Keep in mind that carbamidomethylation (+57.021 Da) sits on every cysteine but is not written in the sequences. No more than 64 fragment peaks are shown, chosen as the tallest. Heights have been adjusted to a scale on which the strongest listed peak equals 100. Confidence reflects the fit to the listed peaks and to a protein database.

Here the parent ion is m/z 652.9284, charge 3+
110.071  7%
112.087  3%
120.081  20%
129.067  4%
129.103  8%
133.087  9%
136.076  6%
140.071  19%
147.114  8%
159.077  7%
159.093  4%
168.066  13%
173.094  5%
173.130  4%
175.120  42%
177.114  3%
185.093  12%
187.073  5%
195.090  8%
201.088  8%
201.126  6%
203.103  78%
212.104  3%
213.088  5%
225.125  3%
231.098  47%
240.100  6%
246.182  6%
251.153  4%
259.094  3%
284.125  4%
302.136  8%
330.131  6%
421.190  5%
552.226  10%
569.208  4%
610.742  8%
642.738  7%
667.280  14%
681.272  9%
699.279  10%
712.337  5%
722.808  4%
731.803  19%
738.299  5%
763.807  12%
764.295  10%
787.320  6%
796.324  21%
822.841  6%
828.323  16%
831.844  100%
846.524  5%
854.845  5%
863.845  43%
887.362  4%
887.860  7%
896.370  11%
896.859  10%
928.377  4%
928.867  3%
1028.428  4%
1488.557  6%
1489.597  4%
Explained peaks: 112.087 is imm(R-17), 120.081 is imm(F), 173.094 is int EA-28, 175.120 is y1, 201.088 is int EA, 203.103 is a2, 213.088 is b2-18, 231.098 is b2, 259.094 is int EE, 284.125 is b3-18, 302.136 is b3, 330.131 is int EAE, 421.190 is y3, 552.226 is y4, 569.208 is y9^2, 610.742 is y10-64^2, 642.738 is y10^2, 667.280 is y11-64^2, 681.272 is y5, 699.279 is y11^2, 731.803 is y12-64^2, 763.807 is y12^2, 796.324 is y13-64^2, 828.323 is y13^2, 831.844 is y14-64^2, 854.845 is y14-18^2, 863.845 is y14^2, 896.370 is y15-64^2, 928.377 is y15^2, 1028.428 is b9
Candidates: {"TEAEELFGETM[Oxidation]EMMDR, carrying a sodium ion in place of a proton (+21.982 Da) at an undetermined site": 0.90}
Protein's organism: Homo sapiens

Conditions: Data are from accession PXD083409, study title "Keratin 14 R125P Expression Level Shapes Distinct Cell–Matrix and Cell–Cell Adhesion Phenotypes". Organism(s): Homo sapiens. Recorded for this sample: material: integrin adhesion complexes from keratinocytes; time: 72 h culture; extract: DTBP-crosslinked integrin adhesion complex isolation, in-gel trypsin digestion. The peptides result from digestion with trypsin. Data were collected on Q Exactive HF.